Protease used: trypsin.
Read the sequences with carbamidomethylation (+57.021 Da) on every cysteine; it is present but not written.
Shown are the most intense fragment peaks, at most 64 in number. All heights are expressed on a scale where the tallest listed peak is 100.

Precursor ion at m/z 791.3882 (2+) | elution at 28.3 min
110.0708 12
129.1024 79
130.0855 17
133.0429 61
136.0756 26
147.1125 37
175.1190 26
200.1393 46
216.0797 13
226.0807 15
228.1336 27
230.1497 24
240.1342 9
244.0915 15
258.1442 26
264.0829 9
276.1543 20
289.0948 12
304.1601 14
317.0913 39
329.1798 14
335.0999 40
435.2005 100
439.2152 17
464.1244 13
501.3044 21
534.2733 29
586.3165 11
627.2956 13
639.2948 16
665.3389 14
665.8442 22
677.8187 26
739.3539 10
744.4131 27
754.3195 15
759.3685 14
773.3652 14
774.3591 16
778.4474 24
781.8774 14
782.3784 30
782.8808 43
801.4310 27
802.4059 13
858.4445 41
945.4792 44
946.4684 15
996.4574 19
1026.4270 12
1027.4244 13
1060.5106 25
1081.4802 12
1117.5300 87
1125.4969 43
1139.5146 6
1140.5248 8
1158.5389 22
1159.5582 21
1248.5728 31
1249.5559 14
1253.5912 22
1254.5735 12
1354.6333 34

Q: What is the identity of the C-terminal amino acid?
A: K, that is, lysine.

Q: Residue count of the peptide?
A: Length: 13 residues.

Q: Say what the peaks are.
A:
129.1024 → y1-H2O
130.0855 → y1-NH3
136.0756 → Imm-Y
147.1125 → y1
200.1393 → a2
228.1336 → b2
258.1442 → y2-H2O
276.1543 → y2
329.1798 → b3
439.2152 → y3
586.3165 → b5
627.2956 → y10^2
639.2948 → y5
677.8187 → y11^2
754.3195 → y6
782.3784 → prec-H2O^2
782.8808 → prec-H2O^2 M+1
996.4574 → y8
1125.4969 → y9
1253.5912 → y10
1354.6333 → y11

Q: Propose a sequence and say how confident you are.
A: NLTKEEIDEAYEK [0.99]

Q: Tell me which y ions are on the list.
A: y1, y2, y3, y5, y6, y8, y9, y10 and y11.

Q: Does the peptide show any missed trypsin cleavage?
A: Yes: after K4 (1 in all).

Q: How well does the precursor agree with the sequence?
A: +3.1 ppm, based on a calculated m/z of 791.3858.

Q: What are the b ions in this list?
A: b2, b3 and b5.